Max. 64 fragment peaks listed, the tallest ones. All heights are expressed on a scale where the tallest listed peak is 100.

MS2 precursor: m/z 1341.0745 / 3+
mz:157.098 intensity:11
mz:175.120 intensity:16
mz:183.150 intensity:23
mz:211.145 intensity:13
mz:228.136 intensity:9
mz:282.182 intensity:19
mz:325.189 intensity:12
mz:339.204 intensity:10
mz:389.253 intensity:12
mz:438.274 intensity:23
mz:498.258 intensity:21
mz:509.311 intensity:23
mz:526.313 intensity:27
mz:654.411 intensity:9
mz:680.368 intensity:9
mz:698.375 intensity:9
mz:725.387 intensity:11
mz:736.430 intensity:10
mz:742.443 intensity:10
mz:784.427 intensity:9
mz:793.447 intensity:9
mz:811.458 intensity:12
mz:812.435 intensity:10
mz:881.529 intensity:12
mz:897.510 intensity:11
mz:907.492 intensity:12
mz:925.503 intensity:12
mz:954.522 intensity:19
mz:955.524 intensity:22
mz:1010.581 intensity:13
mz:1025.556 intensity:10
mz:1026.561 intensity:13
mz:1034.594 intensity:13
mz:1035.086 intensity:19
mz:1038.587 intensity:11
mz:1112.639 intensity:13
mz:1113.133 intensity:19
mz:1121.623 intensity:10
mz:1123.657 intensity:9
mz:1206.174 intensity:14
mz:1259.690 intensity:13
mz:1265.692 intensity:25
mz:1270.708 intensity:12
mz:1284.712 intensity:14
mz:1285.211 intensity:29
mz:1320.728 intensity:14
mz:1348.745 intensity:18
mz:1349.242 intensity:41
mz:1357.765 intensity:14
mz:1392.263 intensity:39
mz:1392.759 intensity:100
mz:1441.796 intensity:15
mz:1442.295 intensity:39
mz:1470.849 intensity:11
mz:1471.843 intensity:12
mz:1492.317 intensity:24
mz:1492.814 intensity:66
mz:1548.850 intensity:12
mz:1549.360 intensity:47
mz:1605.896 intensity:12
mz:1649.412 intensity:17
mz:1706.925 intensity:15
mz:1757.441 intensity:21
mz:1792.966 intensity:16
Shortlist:
1. VGAPIATDSLLTVSGAGTWGVGLQLADISFIENLKHTLR: near certain, 99%
Mods: none
Theoretical neutral mass: 4020.1684 Da
Matched intensity: 71%
Cleavages seen: 24 of 38
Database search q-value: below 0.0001
Protein: Porin (DVU_0799, Q72DY0)
Position in protein: 341-379
Organism: Nitratidesulfovibrio vulgaris
Measured neutral mass: 4020.202 Da
Order taken from the database: V1-G2, T7-D8, S9-L10, G15-A16, G17-W19, G20-V21, G22-A26, S29-F30, N33-L34, T37-L38
Assigned peaks: 157.098 = b2 | 175.120 = y1 | 183.150 = internal-PI-CO | 211.145 = internal-PI | 228.136 = b3 | 282.182 = internal-API | 325.189 = b4 | 339.204 = internal-GAPI | 389.253 = y3 | 438.274 = b5 | 498.258 = internal-PIATD | 509.311 = b6 | 526.313 = y4 | 654.411 = y5 | 725.387 = b8 | 784.427 = y13-H2O(2+) | 793.447 = y13(2+) | 881.529 = y7 | 907.492 = b10-H2O | 925.503 = b10 | 1010.581 = y8 | 1034.594 = y18(2+) | 1035.086 = y18(2+) 13C | 1038.587 = b11 | 1112.639 = y20(2+) | 1113.133 = y20(2+) 13C | 1121.623 = b12-H2O | 1123.657 = y9 | 1284.712 = y23(2+) | 1285.211 = y23(2+) 13C | 1348.745 = y25(2+) | 1349.242 = y25(2+) 13C | 1357.765 = y11 | 1392.263 = y26(2+) | 1392.759 = y26(2+) 13C | 1441.796 = y27(2+) | 1442.295 = y27(2+) 13C | 1470.849 = y12 | 1471.843 = y12 13C | 1492.317 = y28(2+) | 1492.814 = b17-H2O | 1548.850 = y29(2+)
Apparently also in the isolation window: TLAQIEQLGLDIDMLAPDHGLIFR [z=2] - 742.443 = y6 | 897.510 = b8 | 954.522 = y8 | 1025.556 = y9

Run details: Species listed for the study: Nitratidesulfovibrio vulgaris str. Hildenborough and Methanococcus maripaludis S2. Conditions of this sample: material: whole cells; medium: CCMA medium, anaerobic, 37 °C; time: stationary phase. The digesting enzyme was trypsin. These are HCD spectra acquired on Orbitrap Exploris 480.